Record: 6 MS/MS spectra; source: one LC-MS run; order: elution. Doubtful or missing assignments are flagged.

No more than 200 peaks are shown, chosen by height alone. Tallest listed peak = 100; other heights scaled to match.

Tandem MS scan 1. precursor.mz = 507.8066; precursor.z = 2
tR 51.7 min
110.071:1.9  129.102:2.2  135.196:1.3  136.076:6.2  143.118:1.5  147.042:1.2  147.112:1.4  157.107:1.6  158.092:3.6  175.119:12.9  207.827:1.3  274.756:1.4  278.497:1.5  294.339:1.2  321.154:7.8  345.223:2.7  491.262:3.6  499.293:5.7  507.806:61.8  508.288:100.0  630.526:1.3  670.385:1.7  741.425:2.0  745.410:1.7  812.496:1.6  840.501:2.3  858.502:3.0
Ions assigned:
507.806	p++
175.119	y1
499.293	p-NH3++
158.092	y1-NH3
858.502	y8
345.223	y3
840.501	b8
741.425	b7
745.410	y7
670.385	b6
157.107	y1-H2O
812.496	a8
Suggested sequence: RLGLTEAVR, probability 0.90
Modified residues: none | Protein match: Solute carrier family 35 (UDP-N-acetylglucosamine (UDP-GlcNAc) transporter), member 3 (Slc35a3, E9Q3V2) | Precursor neutral mass: 1013.599 Da | Stretches of unproven order: G3-E6

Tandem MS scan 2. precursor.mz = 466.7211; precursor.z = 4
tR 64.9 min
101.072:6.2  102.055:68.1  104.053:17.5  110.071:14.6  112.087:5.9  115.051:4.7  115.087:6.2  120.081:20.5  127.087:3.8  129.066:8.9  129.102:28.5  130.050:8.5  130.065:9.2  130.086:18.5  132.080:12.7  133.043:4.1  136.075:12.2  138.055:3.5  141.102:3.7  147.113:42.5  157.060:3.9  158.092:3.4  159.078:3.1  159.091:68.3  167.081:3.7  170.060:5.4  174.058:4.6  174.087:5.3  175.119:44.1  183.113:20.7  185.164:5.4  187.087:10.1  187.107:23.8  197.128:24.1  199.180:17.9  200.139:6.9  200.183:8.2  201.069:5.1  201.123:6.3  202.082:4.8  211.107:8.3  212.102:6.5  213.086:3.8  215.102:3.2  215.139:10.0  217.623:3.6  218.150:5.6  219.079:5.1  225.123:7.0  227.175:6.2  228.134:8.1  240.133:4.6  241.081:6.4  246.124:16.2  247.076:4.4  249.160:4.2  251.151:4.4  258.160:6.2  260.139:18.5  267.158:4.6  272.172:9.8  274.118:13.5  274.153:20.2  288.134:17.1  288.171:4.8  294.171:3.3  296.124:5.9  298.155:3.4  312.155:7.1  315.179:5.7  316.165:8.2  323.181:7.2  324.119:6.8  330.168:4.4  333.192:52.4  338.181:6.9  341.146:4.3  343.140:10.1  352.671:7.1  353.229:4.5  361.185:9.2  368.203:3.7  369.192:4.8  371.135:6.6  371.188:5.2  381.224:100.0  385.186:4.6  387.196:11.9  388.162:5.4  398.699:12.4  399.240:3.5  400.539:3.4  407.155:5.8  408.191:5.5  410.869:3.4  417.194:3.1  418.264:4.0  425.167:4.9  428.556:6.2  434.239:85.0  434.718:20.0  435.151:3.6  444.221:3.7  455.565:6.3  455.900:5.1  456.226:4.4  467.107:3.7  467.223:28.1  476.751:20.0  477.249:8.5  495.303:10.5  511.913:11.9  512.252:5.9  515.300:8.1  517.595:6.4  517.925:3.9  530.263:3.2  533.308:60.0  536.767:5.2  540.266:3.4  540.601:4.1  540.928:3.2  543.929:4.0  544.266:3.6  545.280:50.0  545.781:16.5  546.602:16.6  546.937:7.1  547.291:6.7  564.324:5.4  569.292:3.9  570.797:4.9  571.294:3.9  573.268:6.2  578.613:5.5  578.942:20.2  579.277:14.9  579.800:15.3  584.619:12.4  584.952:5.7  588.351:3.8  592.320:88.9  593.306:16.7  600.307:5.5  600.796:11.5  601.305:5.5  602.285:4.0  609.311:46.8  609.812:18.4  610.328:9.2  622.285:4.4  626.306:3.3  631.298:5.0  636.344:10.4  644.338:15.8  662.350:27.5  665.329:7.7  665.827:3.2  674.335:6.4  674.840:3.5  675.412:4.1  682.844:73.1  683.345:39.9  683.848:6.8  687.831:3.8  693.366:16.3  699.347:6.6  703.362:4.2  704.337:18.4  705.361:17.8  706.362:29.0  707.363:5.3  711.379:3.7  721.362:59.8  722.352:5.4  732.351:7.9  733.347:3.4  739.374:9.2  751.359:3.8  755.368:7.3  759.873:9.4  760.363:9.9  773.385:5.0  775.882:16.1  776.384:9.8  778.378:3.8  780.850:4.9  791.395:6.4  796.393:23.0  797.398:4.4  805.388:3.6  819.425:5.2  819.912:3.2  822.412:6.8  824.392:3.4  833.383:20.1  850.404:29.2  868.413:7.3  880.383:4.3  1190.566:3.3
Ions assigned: -
Suggested sequence: no peptide assigned
Precursor neutral mass: 1862.855 Da
Some peaks fit a peptide that may have been co-isolated: ELRPNEEVTWK/3 at m/z 467.58, with y1 147.113, y2 333.192, y3 434.239, y4 533.308, b5 610.328, y5 662.350, b6 739.374, y6 791.395, b7 868.413

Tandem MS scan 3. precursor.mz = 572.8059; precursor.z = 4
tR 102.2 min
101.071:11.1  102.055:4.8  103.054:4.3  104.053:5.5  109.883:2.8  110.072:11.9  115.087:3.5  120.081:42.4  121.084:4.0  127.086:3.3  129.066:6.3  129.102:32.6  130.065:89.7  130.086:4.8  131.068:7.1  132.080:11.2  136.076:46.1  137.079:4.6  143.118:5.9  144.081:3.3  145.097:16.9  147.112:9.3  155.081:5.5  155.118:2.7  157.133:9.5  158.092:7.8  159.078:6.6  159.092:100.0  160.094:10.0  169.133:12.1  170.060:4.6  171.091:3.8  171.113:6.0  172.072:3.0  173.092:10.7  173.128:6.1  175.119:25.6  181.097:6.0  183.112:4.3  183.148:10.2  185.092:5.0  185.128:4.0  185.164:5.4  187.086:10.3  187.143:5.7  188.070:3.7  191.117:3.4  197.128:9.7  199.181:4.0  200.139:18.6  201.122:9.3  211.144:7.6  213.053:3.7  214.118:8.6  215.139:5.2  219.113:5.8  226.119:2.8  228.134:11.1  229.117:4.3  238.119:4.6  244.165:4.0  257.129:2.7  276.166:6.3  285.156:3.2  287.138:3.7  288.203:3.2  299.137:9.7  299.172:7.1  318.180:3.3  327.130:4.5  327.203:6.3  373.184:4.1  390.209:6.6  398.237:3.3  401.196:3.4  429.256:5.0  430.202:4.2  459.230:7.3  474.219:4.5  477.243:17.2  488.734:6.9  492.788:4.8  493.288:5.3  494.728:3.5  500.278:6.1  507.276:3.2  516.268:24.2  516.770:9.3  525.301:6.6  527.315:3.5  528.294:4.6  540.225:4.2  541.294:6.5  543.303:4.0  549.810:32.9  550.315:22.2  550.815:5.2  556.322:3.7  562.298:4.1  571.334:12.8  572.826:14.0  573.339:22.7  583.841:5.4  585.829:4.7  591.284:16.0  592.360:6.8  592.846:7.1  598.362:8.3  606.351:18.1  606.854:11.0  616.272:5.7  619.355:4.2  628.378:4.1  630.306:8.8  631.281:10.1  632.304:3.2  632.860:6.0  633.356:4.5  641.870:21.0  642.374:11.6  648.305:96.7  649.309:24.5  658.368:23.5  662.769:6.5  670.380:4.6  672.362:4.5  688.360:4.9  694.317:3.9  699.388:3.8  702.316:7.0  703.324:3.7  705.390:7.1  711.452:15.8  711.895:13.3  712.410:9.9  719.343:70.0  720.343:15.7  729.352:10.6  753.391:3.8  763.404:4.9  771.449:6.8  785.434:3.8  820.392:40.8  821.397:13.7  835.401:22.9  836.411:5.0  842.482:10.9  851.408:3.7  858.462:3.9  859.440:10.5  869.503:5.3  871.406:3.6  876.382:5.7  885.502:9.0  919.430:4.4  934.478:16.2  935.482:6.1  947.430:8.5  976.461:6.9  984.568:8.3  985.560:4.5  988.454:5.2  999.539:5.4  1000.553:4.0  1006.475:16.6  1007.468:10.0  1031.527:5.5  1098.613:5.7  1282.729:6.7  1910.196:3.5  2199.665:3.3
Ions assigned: -
Suggested sequence: unidentified
Precursor neutral mass: 2287.194 Da

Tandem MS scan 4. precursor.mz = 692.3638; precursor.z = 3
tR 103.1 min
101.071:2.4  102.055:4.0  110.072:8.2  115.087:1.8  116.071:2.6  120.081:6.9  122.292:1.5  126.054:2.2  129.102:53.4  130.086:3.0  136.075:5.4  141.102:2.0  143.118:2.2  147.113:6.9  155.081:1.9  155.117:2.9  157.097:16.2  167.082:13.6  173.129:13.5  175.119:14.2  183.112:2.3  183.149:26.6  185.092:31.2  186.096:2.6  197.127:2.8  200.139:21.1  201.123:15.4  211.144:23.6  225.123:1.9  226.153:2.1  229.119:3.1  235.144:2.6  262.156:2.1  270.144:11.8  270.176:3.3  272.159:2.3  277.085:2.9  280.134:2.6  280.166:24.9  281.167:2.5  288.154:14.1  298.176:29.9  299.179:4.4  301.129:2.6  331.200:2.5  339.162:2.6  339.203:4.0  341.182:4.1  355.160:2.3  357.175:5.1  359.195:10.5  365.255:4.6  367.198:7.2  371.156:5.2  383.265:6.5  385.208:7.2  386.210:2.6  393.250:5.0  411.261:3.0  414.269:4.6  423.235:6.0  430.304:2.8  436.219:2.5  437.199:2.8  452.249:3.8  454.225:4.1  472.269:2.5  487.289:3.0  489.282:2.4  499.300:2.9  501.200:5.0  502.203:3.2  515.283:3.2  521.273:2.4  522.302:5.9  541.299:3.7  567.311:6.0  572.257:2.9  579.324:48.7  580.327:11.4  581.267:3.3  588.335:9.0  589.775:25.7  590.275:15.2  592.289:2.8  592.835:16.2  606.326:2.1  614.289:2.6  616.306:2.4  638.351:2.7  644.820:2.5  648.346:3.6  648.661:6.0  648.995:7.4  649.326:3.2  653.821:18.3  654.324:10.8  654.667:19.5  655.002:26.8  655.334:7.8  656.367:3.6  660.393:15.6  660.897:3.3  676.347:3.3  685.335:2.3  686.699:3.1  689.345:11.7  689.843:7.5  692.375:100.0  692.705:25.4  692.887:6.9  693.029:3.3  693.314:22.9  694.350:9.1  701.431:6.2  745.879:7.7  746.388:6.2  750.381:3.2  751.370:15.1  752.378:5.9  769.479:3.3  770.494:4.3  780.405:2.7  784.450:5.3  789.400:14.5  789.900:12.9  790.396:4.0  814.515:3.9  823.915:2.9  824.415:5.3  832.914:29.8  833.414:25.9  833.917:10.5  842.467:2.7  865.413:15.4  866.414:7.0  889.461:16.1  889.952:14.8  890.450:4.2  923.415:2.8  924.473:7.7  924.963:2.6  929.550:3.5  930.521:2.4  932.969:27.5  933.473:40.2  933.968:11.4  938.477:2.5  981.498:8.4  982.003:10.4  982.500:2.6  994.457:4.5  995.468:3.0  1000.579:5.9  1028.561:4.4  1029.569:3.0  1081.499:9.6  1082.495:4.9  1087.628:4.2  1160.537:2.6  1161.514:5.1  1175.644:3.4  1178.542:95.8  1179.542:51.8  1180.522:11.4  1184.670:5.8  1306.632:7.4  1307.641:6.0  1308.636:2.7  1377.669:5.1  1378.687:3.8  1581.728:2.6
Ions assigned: -
Suggested sequence: no peptide assigned
Precursor neutral mass: 2074.070 Da
Some peaks fit a peptide that may have been co-isolated: AEPSADLLVNLSR/2 at m/z 692.88, with y1 175.119, y4 489.282, y6 701.431, y7 814.515, y9 1000.579, y11 1184.670

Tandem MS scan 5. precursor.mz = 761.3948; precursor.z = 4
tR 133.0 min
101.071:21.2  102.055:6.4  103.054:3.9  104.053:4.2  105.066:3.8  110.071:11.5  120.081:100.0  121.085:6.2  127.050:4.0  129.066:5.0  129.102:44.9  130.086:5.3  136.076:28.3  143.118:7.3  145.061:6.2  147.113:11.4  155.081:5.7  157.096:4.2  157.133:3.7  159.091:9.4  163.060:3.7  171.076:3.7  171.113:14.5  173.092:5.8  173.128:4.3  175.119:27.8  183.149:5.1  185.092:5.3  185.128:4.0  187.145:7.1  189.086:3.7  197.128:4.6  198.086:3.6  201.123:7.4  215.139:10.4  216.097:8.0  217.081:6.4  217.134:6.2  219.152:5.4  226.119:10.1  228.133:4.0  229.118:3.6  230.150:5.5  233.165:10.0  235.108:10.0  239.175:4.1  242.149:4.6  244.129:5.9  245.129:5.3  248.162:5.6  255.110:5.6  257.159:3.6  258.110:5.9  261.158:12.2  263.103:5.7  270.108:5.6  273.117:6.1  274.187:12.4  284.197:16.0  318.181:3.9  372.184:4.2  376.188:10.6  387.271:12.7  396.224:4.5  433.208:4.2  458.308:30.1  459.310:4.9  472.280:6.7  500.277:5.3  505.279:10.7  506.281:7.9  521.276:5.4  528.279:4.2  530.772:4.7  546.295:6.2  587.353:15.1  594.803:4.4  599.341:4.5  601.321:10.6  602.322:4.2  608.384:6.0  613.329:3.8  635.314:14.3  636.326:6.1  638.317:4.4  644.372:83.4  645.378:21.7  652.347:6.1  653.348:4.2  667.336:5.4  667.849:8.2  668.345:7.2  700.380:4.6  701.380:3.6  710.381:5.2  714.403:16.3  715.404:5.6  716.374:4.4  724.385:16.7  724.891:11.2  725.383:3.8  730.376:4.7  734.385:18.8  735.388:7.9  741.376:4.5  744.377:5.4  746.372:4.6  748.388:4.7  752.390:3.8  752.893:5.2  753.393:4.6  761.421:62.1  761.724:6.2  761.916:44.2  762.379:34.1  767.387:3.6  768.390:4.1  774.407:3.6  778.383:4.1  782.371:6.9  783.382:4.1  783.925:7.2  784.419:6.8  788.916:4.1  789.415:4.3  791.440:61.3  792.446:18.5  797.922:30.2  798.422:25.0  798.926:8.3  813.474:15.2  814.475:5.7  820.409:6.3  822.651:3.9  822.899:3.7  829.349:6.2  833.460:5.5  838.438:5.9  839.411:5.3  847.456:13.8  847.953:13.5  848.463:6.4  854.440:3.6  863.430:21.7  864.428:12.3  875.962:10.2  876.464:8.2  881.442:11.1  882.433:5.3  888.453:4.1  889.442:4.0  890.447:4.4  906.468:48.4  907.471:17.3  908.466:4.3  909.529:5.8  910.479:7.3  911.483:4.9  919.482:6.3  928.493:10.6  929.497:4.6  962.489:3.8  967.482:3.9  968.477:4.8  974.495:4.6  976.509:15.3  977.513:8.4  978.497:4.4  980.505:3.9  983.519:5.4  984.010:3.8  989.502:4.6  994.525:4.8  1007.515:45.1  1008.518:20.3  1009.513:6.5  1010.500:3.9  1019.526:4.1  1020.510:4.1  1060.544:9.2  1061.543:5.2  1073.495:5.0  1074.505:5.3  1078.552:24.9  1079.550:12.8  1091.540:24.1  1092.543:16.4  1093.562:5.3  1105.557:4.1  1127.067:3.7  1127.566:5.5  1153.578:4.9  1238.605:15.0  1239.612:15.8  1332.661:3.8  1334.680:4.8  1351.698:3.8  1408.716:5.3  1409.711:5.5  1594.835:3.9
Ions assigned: -
Suggested sequence: no confident match
Precursor neutral mass: 3041.550 Da

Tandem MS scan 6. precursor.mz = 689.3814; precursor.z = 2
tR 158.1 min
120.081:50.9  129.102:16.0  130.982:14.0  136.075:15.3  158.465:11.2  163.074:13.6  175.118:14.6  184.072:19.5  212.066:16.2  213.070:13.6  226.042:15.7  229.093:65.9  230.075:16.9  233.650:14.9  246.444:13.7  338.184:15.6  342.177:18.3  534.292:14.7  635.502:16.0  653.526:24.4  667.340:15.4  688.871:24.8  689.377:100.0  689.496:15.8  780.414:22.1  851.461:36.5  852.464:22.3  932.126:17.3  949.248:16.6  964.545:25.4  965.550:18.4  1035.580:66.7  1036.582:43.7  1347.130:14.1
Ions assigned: -
Suggested sequence: no reliable match
Precursor neutral mass: 1376.748 Da

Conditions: The material is from Mus musculus. Sample details: genotype: wild type; material: kidney; extract: integral membrane fraction (carbonate-extracted); time: adult. Protease used: trypsin.